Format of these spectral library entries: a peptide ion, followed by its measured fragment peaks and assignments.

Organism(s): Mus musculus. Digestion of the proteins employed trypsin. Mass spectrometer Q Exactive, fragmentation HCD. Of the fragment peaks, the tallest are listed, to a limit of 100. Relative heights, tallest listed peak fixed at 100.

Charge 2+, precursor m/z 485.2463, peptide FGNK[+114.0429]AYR
67.5431 6
70.0658 29
72.0814 7
74.0607 3
84.0449 12
84.0813 45
84.0860 2
86.0969 15
87.0558 13 imm N
88.0400 2
88.0869 1
101.0714 6
102.0557 2
107.6881 1
110.0716 22
112.0865 2 imm R-NH3
115.0506 7
115.0875 1
120.0810 100 imm F
129.0660 2
129.1024 13
130.0865 2
136.0757 12 imm Y
138.0550 5
141.1022 3
147.1127 3
173.1280 3
175.1189 23 y1
177.1023 9 a2
205.0971 15 b2
226.1196 2
319.1392 2 b3
326.1808 2 y4++
338.1823 19 y2
354.6925 8
364.2137 4
383.2035 11 y5++
390.8487 3
409.2188 27 y3
411.7134 3 y6++
428.2275 19 internal NK[+114.0429]A
448.2245 2
456.7391 15
475.2620 2
476.7403 3
621.6605 2
651.3549 14 y4
731.4639 2
748.3704 6 y5-NH3
765.4000 21 y5
805.3878 6 y6-NH3
822.4206 26 y6
855.4428 2
How sure: 99%

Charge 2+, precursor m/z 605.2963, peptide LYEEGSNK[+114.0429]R
84.0814 32
86.0969 42 imm L/I
102.0551 4 imm E
129.1024 14
130.0866 3
136.0757 78 imm Y
141.1022 3
147.1127 10
175.1185 13 y1
231.0969 4 internal EE-CO
241.0804 3 internal EE-H2O
249.1597 100 a2
259.0920 4 internal EE
265.1182 11 internal YE-CO
277.1544 40 b2
293.1127 16 internal YE
389.2492 4
393.6948 5 y6-H2O++
406.1986 9 b3
436.2382 5
449.2111 3
458.2173 15 y7-H2O++
467.2202 3 y7++
504.2671 8
531.2941 4 y3
548.2750 14
548.7631 4
576.7853 16
589.9952 5
596.7964 3
618.3317 12 y4
632.3463 4
658.3286 3 y5-NH3
674.2729 4
675.3544 46 y5
731.2310 5
786.3798 4 y6-H2O
804.3959 60 y6
821.3431 4
838.3636 12
915.4290 17 y7-H2O
933.4383 92 y7
1063.4667 6
1096.4994 12 y8
How sure: 99%

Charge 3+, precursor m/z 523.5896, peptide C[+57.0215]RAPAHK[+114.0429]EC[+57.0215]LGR
110.0716 89 imm H
129.1025 5
147.1127 3
175.1188 15 y1
232.1400 14 y2
300.1115 10 b2-NH3
317.1383 3 b2
333.1684 37
345.2238 10 y3
347.1661 20 b6++
355.6790 6
360.1866 3
381.7014 4
388.1754 6 b3
410.2108 11
438.7210 20 y6++
454.2354 5
468.2349 29 b7++
485.5743 23
498.9078 5
504.5819 29
505.2547 50 y4
507.2517 49 y7++
511.9079 4
512.2459 5
517.5822 12 prec-H2O+++
517.9167 25 prec-NH3+++
528.2723 21 a5
532.7569 24 b8++
556.2649 100 b5
556.3466 4
591.2954 10 y9++
612.7697 3 b9++
616.2857 6 y5-H2O
626.8115 12 y10++
634.2968 93 y5
665.3292 12 a6
693.3235 42 b6
706.8309 4
710.3515 35
731.1055 4
876.4349 73 y6
How sure: 99%

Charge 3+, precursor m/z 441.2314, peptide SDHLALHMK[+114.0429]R
93.0448 1
104.0532 4 imm M
110.0714 100 imm H
112.0872 2 imm R-NH3
113.0708 1
115.0503 7
131.0817 1
138.0663 2
156.0768 2
157.0606 13
157.1332 2 internal LA-CO
175.0709 9 a2
175.1192 11 y1
185.1289 7 internal LA
203.0663 6 b2
223.1556 10 internal HL-CO
234.1232 1
251.1496 13 internal HL
253.0935 8 internal DH
274.6539 1 y3++
281.0891 1
286.6689 2
304.1752 4
308.6456 2
312.1284 1 a3
314.6712 6
322.1143 10 b3-H2O
322.1870 6 internal HLA
335.8654 2
340.1249 16 b3
343.1810 40 y4++
354.8698 13
365.1878 2
366.1774 2 internal DHL
368.2051 1
373.6996 4
373.8778 62 y8+++
378.6967 1 b7-H2O++
387.6977 7 b7++
393.2114 2
399.7230 8 y5++
400.5405 4
403.2181 1
404.8862 2
406.7336 2
408.8833 2
411.2072 1
412.2197 13 y9+++
416.2206 9
417.2556 17 y2
422.2234 16
423.5417 1
425.2205 2
429.5561 1
434.7610 1
435.2298 19 prec-H2O+++
435.7441 5
453.2075 6 b4
463.2733 6
491.2765 2
491.7841 28 y7++
503.2940 2
506.2377 2 b5-H2O
524.2455 19 b5
531.2708 2 y3-NH3
531.8016 5
548.2967 56 y3
560.3134 14 y8++
609.3287 1
617.8233 4 y9++
619.3174 2 b6-H2O
633.3351 2
637.3307 10 b6
666.3998 2
685.3546 17 y4
731.5999 1
798.4386 6 y5
869.4758 10 y6
982.5524 2 y7
983.5709 2
How sure: 99%

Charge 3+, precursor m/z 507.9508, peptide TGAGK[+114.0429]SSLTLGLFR
110.0713 15
115.0502 3
115.0863 1
120.0808 31 imm F
129.0658 2 internal GA
129.1022 13
130.0651 3
130.0861 2
131.0814 11 a2
136.0757 9
141.1016 3
143.1179 5 internal LG-CO
147.1127 2
157.1335 19
158.0927 2 y1-NH3
159.0761 32 b2
159.0914 17
169.1337 2
170.0594 2
171.1125 5 internal LG
173.1279 2 internal SL-CO
175.1189 19 y1
185.0925 2
185.1286 5
186.1227 2
187.1440 18 internal LT-CO
199.1799 2
201.1230 6 internal SL
215.1385 7 internal LT
216.0989 1
230.1138 6 b3
233.1643 6 internal LF-CO
239.9714 2
242.1470 1
261.1589 2 internal LF
284.1638 1
284.1965 2 internal LGL
288.1308 2
300.1659 5 internal GK[+114.0429]
304.1612 2
305.1598 8 y2-NH3
316.1281 6
322.1857 9 y2
366.2043 2
371.2004 6 internal AGK[+114.0429]
385.7103 2
387.1634 2
394.7162 7
401.2145 2
428.2225 2 internal GAGK[+114.0429]
435.2733 10 y3
441.5654 6
458.2386 2
472.2524 2
475.2638 2 y4-NH3
492.2922 100 y4
512.7953 5
526.3024 2
529.2719 3 b5
544.2802 2 b11++
568.3134 3
577.3217 7
587.3047 2
605.3768 48 y5
613.3355 3
616.2982 2 b6
646.8751 2 y11++
658.3477 2
661.3672 2
661.8459 2
670.3542 6
685.3233 5 b7-H2O
703.3345 3 b7
706.4253 43 y6
727.3787 7
731.0527 2
732.4105 5
737.4148 2
759.3901 2
798.4069 2 b8-H2O
816.4189 6 b8
819.5025 3 y7
840.4658 5
888.5238 2 y8-H2O
899.4475 7 b9-H2O
906.5261 5 y8
917.4592 5 b9
975.5521 5 y9-H2O
993.5629 10 y9
1024.6085 3
How sure: 99%

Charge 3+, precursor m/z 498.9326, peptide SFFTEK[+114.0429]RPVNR
110.0715 3
113.0709 1
115.0505 4
115.0867 1
120.0808 33 imm F
129.0656 1
129.1022 5
130.0867 1
136.0755 12
141.1019 1
144.0804 1
147.1129 2
157.0606 1
159.0915 1
162.0910 4
165.0544 5
175.1190 8 y1
182.0804 9
197.1294 1 internal PV
199.1802 1
207.1125 66 a2
235.1064 12 b2
247.1081 3
249.1233 1 internal FT
267.1487 2
292.1295 2
293.1129 4
330.1729 2
370.6868 2
389.2526 1
433.7503 2 y6-NH3++
442.2649 11 y6++
451.2656 5
485.2852 6 y4
489.4700 2
490.2885 2
503.2925 1
506.7860 6 y7++
528.7967 2
530.0541 1
548.7975 2 y8-NH3++
550.3320 3
557.3092 39 y8++
562.2963 1
566.3096 1
573.8197 1
574.2473 2
579.5710 2
579.8167 2
602.3341 2
608.8358 2
613.3239 2
616.3793 1
621.8383 8 y9-H2O++
622.3329 10 y9-NH3++
622.8266 4
624.3497 1
630.8428 100 y9++
674.3776 4
687.3394 3
704.3763 4 y10++
707.2281 1
715.4451 1
731.7227 1
How sure: 99%